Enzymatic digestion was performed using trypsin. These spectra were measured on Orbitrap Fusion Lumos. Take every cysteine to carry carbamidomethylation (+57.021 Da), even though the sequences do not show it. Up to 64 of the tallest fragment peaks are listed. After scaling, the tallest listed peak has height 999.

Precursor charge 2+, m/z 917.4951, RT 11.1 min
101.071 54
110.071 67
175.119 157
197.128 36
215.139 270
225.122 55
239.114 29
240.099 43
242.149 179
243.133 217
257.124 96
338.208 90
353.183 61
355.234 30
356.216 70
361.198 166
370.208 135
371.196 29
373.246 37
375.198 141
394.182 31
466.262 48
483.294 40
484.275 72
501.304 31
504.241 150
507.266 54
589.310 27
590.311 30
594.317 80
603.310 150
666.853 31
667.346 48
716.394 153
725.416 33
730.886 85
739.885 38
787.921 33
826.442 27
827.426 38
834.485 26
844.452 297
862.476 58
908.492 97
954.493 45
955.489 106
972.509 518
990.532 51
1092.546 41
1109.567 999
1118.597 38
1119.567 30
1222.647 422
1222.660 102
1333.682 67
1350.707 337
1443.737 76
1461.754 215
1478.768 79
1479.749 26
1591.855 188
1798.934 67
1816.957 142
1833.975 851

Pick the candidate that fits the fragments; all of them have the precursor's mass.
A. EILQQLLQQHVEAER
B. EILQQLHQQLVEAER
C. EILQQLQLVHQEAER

B
Matched b and y ions: 14 for A, 20 for B and 13 for C.

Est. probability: 99%
Assignments:
Q immonium	101.07
H immonium	110.07
y1+	175.12
a2+	215.14
b2-H2O+	225.12
int. LQ	242.15
b2+	243.13
int. QQ	257.12
b3-H2O+	338.21
int. ILQ	355.23
b3+	356.22
int. LQQ	370.21
y3+	375.20
int. HQQ	394.18
b4-H2O+	466.26
int. ILQQ	483.29
b4+	484.28
y4+	504.24
int. QQLH	507.27
b5-H2O+	594.32
y5+	603.31
y11-H2O++	666.85
y11-NH3++	667.35
y6+	716.39
b6+	725.42
y12-H2O++	730.89
y12++	739.89
y13-NH3++	787.92
y7-H2O+	826.44
y7-NH3+	827.43
a7+	834.49
y7+	844.45
b7+	862.48
precursor-H2O++	908.49
y8-H2O+	954.49
y8-NH3+	955.49
y8+	972.51
b8+	990.53
y9-NH3+	1092.55
y9+	1109.57
b9+	1118.60
y10+	1222.66
y11-NH3+	1333.68
y11+	1350.71
y12-NH3+	1461.75
y12+	1478.77
y13+	1591.86
precursor+	1833.98